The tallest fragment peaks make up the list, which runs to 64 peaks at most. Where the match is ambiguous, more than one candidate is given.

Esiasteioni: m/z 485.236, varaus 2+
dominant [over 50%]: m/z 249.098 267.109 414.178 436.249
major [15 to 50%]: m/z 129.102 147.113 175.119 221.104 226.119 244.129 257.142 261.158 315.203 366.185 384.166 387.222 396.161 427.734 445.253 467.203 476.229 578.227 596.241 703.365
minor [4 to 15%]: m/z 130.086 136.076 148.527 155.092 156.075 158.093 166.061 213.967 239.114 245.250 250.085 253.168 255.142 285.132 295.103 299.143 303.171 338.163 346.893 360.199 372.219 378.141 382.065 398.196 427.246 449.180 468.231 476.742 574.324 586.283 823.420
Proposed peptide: EHEAEINK
Confidence: 99%
Modified residues: none
Chemical formula: C40H64N12O16
Theoretical neutral mass: 968.4563 Da
Matched intensity: 42%
Backbone bonds with an ion: 5 of 7
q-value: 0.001
Species: Mus musculus
Residues the ladder does not order: E1-H2, A4-E5
Annotation: y1 147.11, y2 261.16, y5 574.32, y6 703.37, b2 267.11, b3 396.16, b5 596.24, y1-H2O 129.10, y1-NH3 130.09, y2-NH3 244.13, b2-H2O 249.10, b3-H2O 378.14, b4-H2O 449.18, b5-H2O 578.23, a2 239.11, prec-H2O++ 476.23

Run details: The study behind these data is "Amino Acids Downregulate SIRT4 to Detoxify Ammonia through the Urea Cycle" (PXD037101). The sample comes from Mus musculus. The sample: material: liver; extract: carbamyl-lysine peptide immunoenrichment. Digestion enzyme: trypsin. MS instrument: Orbitrap Fusion Lumos | fragmentation: HCD.